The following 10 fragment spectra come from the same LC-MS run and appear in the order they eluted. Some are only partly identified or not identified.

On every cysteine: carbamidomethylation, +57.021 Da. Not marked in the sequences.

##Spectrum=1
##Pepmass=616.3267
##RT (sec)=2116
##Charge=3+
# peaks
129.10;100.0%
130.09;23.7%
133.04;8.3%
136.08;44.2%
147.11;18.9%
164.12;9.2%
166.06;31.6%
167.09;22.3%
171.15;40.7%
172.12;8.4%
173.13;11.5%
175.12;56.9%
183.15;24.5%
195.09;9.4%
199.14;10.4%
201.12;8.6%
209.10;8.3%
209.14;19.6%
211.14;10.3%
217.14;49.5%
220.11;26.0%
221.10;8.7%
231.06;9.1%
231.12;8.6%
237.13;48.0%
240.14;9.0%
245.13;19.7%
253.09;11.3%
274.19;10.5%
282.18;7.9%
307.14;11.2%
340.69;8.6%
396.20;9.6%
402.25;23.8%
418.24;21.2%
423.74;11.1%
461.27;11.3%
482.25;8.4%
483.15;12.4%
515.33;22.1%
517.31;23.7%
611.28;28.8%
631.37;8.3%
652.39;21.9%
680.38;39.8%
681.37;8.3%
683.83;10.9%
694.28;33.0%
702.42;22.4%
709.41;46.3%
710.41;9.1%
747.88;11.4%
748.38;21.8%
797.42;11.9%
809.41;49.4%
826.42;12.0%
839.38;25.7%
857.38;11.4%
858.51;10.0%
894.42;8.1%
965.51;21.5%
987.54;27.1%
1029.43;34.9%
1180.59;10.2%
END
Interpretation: AAPLKAN(+0.98)GSAGVEYVKDR
Estimated probability: 90%
Ion assignments: 175.12 is y1, 809.41 is y6, 136.08 is immonium Y, 680.38 is y5, 517.31 is y4, 965.51 is y8, 418.24 is y3, 747.88 is y14++, 683.83 is y13++, 1180.59 is y11, 396.20 is y6-H2O++, 240.14 is b3, 340.69 is y5++, 282.18 is internal APL

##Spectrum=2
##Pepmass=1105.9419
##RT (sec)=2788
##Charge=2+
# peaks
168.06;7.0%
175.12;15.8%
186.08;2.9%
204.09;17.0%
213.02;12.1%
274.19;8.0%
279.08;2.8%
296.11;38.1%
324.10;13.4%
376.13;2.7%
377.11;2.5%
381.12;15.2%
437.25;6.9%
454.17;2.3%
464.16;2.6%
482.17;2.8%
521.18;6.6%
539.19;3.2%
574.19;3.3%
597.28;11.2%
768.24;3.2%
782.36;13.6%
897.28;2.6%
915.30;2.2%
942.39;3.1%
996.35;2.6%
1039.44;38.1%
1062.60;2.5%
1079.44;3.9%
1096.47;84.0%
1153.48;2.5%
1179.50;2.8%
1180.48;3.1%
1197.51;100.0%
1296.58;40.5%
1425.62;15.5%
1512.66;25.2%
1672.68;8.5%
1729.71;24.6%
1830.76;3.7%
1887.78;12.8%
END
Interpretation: CYGTGCSEVTGPCGQCYVR
Estimated probability: 75%
Ion assignments: 1197.51 is y10, 1096.47 is y9, 1296.58 is y11, 296.11 is a2, 1039.44 is y8, 1512.66 is y13, 1729.71 is y15, 175.12 is y1, 1425.62 is y12, 381.12 is b3, 782.36 is y6, 324.10 is b2, 1887.78 is y17, 597.28 is y4, 1672.68 is y14, 274.19 is y2, 437.25 is y3, 521.18 is b5-H2O, 1079.44 is y9-NH3, 1830.76 is y16, 768.24 is b7-H2O, 539.19 is b5, 1180.48 is y10-NH3, 942.39 is y7, 1179.50 is y10-H2O, 482.17 is b4, 376.13 is internal GTGC, 996.35 is b9-H2O, 464.16 is b4-H2O, 897.28 is b8-H2O, 377.11 is internal CSE, 454.17 is a4, 915.30 is b8

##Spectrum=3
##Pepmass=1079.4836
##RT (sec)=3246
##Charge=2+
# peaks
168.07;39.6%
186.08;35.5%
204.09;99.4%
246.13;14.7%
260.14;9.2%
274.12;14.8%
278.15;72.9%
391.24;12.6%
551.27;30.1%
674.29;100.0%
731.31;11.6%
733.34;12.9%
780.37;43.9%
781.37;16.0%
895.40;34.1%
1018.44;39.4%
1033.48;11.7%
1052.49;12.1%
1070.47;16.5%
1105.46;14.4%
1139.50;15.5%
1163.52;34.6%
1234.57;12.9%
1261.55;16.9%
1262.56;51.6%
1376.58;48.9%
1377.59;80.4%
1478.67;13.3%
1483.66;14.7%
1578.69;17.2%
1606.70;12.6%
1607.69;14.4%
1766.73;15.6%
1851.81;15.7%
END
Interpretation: ICREDGTWSGVDTQCIMK picked at isotope +2
Estimated probability: 75%
Alternative assignments: ICREDGTWSGVDTQ(+0.98)CIMK picked at isotope +1 (20%)
Ion assignments for the leading candidate: 674.29 is b5, 1377.59 is b12 13C, 278.15 is y2, 1262.56 is b11 13C, 1376.58 is b12, 780.37 is y6, 1018.44 is b8, 895.40 is y7, 551.27 is y4, 1261.55 is b11, 274.12 is b2, 246.13 is a2, 1105.46 is b9, 391.24 is y3, 1033.48 is y9-H2O, 731.31 is b6, 260.14 is y2-H2O

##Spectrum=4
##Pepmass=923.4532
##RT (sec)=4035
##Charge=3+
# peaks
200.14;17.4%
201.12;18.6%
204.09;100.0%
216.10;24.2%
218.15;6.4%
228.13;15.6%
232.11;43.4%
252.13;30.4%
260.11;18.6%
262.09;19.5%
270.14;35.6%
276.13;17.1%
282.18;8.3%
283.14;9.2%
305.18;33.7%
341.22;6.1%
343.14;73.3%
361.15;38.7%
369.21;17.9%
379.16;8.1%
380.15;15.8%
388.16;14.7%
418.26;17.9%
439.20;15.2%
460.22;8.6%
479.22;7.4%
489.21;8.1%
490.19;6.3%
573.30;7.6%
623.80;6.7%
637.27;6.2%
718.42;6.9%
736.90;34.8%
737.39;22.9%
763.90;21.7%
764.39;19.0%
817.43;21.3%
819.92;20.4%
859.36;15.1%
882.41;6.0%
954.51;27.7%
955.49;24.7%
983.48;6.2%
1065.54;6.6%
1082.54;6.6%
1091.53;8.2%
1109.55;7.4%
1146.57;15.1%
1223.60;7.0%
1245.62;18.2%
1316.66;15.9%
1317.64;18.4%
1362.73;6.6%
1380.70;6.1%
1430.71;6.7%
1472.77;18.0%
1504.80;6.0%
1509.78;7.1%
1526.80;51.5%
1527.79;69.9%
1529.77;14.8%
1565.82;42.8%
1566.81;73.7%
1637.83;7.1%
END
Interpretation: VTCVQSQYFQ(+0.98)PLAYQHGDQVLSAK
Estimated probability: 45%
Alternative assignments: VTCVQSQYFQPLAYQHGDQVLSAK picked at isotope +1 (35%); VTCVQSQ(+0.98)YFQPLAYQHGDQVLSAK (5%)
Ion assignments for the leading candidate: 343.14 is b3-H2O, 1526.80 is y14, 361.15 is b3, 305.18 is y3, 954.51 is y9, 763.90 is y14++, 817.43 is y8, 819.92 is y15-NH3++, 201.12 is b2, 1245.62 is y11, 418.26 is y4, 200.14 is y2-H2O, 1316.66 is y12, 439.20 is internal QYF, 388.16 is internal CVQ, 460.22 is b4, 282.18 is internal PLA, 379.16 is internal SQY, 489.21 is internal TCVQ, 573.30 is internal PLAYQ, 1637.83 is y15-H2O, 1509.78 is y14-NH3, 1082.54 is y10, 1065.54 is y10-NH3, 218.15 is y2, 983.48 is y17++, 341.22 is internal QVL

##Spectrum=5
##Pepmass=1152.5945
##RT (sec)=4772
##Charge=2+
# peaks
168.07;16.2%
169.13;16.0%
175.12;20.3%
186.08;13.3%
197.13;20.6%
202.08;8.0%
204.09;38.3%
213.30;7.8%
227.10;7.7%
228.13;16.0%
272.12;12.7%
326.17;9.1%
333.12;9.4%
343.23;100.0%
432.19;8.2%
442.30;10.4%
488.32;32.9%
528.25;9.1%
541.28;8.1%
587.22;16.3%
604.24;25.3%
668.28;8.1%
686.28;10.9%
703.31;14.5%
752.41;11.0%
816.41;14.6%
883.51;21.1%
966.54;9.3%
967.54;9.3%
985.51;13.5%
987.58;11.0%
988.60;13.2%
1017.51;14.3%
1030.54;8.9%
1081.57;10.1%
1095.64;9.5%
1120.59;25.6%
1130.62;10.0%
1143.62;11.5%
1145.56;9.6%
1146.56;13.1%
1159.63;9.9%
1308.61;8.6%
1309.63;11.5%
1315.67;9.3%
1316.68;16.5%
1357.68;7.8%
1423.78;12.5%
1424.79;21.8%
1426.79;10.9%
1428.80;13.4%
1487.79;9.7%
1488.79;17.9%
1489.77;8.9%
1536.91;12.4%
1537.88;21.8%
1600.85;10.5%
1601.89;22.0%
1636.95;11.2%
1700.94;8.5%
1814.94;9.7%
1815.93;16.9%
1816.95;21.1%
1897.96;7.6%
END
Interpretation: DGVSNMVISEIKM(+15.99)PTGWVPVK picked at isotope +1
Estimated probability: 90%
Ion assignments: 343.23 is y3, 604.24 is b6, 1424.79 is y13-CH4SO 13C, 883.51 is y8, 1488.79 is y13 13C, 587.22 is b6-NH3, 703.31 is b7, 1146.56 is b11 13C, 272.12 is b3, 1423.78 is y13-CH4SO, 686.28 is b7-NH3, 1600.85 is y14, 442.30 is y4, 1487.79 is y13, 1145.56 is b11, 333.12 is internal SNM, 967.54 is y9-CH4SO 13C, 966.54 is y9-CH4SO, 1030.54 is y9, 432.19 is internal VSNM, 541.28 is internal PTGWV

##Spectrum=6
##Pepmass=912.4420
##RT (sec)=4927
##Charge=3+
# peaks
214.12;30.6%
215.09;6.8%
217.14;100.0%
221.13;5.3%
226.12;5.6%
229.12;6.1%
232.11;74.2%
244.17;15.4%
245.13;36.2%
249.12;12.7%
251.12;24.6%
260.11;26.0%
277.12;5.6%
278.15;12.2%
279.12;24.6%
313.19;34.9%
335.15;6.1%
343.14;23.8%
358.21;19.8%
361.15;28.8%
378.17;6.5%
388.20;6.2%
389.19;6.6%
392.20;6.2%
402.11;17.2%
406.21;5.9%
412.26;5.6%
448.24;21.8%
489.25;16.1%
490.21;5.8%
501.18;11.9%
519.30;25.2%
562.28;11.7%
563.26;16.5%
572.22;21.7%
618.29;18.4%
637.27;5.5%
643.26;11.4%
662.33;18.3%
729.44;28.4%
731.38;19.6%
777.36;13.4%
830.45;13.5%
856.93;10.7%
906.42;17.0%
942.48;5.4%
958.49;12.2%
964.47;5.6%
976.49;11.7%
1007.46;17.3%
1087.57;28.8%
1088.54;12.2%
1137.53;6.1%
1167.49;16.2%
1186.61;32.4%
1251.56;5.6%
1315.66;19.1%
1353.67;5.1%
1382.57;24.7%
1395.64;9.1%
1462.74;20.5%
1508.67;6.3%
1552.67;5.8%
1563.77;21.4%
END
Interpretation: MILDSFVKYQLGSDCSCPILQMK picked at isotope +2
Estimated probability: 85%
Alternative assignments: MILDSFVKYQ(+0.98)LGSDCSCPILQMK picked at isotope +1 (5%)
Ion assignments for the leading candidate: 217.14 is a2, 245.13 is b2, 729.44 is y6, 519.30 is y4, 358.21 is b3, 278.15 is y2, 958.49 is y8-H2O, 976.49 is y8, 389.19 is y3-NH3, 1508.67 is y13, 388.20 is y3-H2O, 406.21 is y3, 1251.56 is y10, 964.47 is y16++

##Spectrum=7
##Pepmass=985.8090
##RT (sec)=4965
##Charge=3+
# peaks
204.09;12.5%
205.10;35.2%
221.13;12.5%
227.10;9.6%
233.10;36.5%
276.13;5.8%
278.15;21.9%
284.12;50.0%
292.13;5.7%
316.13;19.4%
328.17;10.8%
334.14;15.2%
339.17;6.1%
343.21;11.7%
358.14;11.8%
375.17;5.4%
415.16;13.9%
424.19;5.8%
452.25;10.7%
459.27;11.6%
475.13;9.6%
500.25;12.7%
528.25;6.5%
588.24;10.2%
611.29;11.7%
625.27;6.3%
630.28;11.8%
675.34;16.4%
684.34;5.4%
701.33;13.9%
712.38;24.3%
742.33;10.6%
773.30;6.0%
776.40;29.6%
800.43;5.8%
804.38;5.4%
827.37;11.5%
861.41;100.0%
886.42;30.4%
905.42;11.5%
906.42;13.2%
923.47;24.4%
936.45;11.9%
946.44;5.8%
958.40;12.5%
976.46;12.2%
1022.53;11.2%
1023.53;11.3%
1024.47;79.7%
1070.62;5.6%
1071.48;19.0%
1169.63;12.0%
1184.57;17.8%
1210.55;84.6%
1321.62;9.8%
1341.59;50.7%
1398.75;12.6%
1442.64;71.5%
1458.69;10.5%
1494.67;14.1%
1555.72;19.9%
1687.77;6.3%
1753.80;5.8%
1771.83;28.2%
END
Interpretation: TMTFSGLLTMVPTDHHLLMTTTMDMK picked at isotope +2
Estimated probability: 90%
Ion assignments: 233.10 is b2, 205.10 is a2, 886.42 is y15++, 1771.83 is y15, 278.15 is y2, 1555.72 is y13-H2O, 316.13 is b3-H2O, 1071.48 is y9, 1184.57 is y10, 334.14 is b3, 958.40 is y8, 459.27 is internal LLTM, 827.37 is y7, 328.17 is internal MVP, 1458.69 is y12, 1321.62 is y11, 625.27 is b6, 1753.80 is y15-H2O, 292.13 is internal FSG, 375.17 is y3-H2O

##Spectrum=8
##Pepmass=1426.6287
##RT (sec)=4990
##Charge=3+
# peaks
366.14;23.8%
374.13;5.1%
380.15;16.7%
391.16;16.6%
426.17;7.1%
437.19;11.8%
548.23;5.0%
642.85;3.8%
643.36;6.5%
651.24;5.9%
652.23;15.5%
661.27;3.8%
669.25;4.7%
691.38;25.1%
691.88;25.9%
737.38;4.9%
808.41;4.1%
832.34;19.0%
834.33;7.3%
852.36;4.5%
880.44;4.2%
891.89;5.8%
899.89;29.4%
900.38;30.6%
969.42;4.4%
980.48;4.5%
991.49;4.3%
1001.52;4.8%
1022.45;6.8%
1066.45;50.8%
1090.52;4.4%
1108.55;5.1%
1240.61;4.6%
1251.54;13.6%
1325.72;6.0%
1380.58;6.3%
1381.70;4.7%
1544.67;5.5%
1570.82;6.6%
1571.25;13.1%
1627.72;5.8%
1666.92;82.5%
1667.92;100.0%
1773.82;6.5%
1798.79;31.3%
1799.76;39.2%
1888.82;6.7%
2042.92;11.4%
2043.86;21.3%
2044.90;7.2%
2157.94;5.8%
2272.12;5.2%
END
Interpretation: QDFYDISLVDGYN(+0.98)IQM(+15.99)SINPFPGTYEGQPHGNYYCR picked at isotope +2
Estimated probability: 35%
Alternative assignments: QDFYDISLVDGYNIQM(+15.99)SIN(+0.98)PFPGTYEGQPHGNYYCR picked at isotope +2 (10%)
Ion assignments for the leading candidate: 1066.45 is y8, 1799.76 is b32-NH3++, 1798.79 is y15, 899.89 is y15++, 832.34 is y6, 391.16 is b3, 652.23 is b5-NH3, 1251.54 is y10, 426.17 is internal DFY, 1380.58 is y11, 651.24 is b5-H2O, 1627.72 is b14-NH3, 374.13 is b3-NH3, 548.23 is internal PGTYE, 669.25 is b5, 661.27 is y4

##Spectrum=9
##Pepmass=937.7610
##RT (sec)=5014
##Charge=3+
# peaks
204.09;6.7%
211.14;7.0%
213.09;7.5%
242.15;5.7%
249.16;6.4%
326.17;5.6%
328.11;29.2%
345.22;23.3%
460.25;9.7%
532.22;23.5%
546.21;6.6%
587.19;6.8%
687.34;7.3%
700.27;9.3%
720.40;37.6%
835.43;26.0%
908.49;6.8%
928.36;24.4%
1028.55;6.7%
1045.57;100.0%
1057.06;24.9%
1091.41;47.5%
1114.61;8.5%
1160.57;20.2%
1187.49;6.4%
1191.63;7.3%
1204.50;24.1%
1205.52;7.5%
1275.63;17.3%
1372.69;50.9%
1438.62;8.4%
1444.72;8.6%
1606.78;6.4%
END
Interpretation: SCDSHINNYIYAPDDPLDFIDAVR picked at isotope +1
Estimated probability: 99%
Ion assignments: 1045.57 is y9, 1372.69 is y12, 1091.41 is b9, 720.40 is y6, 328.11 is internal PDD, 835.43 is y7, 928.36 is b8, 1204.50 is b10, 345.22 is y3, 1275.63 is y11, 460.25 is y4, 700.27 is b6, 1438.62 is b12, 213.09 is internal PD, 211.14 is internal PL, 587.19 is b5, 1028.55 is y9-NH3, 546.21 is b9++, 1187.49 is b10-NH3, 1606.78 is y14, 326.17 is internal DPL

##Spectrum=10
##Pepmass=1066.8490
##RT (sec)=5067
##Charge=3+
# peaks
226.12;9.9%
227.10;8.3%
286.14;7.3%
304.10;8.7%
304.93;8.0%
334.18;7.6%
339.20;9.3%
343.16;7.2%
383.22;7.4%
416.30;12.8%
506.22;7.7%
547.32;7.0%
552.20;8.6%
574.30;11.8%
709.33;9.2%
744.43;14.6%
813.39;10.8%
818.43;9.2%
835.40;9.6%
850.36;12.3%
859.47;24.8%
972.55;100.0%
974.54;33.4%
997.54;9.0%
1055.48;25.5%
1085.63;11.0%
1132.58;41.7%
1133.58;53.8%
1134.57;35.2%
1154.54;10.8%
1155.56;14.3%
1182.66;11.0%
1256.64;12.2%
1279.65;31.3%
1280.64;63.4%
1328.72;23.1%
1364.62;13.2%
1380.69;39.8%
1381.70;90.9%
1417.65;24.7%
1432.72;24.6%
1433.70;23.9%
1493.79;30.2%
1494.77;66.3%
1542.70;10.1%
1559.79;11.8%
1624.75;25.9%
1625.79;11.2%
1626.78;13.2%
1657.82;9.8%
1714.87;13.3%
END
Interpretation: IECHYFVNGGWFETEGWILDNVDKIR picked at isotope +1
Estimated probability: 85%
Alternative assignments: IECHYFVN(+0.98)GGWFETEGWILDNVDKIR (5%)
Ion assignments for the leading candidate: 972.55 is y8, 859.47 is y7, 1328.72 is y11, 744.43 is y6, 416.30 is y3, 850.36 is b6, 1085.63 is y9, 1542.70 is y25++

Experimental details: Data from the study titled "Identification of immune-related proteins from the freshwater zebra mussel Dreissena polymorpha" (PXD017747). This sample is of Dreissena polymorpha origin. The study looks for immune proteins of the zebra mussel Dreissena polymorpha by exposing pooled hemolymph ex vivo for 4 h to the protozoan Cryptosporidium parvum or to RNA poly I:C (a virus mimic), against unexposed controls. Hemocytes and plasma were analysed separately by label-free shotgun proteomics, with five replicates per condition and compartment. Digestion: trypsin. Instrument: Q Exactive HF.